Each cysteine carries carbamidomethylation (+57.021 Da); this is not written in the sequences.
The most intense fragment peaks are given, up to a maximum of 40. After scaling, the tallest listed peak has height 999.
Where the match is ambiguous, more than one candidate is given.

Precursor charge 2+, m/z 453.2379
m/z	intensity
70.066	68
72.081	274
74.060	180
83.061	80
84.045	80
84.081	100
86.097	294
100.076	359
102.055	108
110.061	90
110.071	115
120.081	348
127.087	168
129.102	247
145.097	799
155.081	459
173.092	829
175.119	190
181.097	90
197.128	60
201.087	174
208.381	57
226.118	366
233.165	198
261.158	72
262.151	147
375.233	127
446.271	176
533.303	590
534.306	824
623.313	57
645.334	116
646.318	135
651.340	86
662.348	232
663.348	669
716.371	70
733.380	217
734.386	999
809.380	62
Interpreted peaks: 74.060 = imm T | 84.045 = imm E-H2O | 86.097 = imm L/I | 102.055 = imm E | 145.097 = a(2)+ | 155.081 = b(2)-H2O+ | 173.092 = b(2)+ | 175.119 = y(1)+ | 201.087 = AE internal | 226.118 = b(3)-H2O+ | 262.151 = y(2)+ | 375.233 = y(3)+ | 446.271 = y(4)+ | 533.303 = y(5)+ | 662.348 = y(6)+ | 733.380 = y(7)+
Suggested sequence: ATAESALSR
Reliability: almost certain, 99%
Alternatives: n/a
Calculated mass: 904.4614 Da
Mass error: -0.2 ppm
Share of listed intensity explained: 48%
Cleavages seen: 7 of 8
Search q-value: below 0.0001
Residues the ladder does not order: A1-T2

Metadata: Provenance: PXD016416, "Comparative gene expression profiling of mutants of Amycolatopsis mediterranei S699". This one is from Amycolatopsis mediterranei S699. Conditions of this sample: material: cells. Proteins were digested with trypsin. For these measurements the instrument was Q Exactive.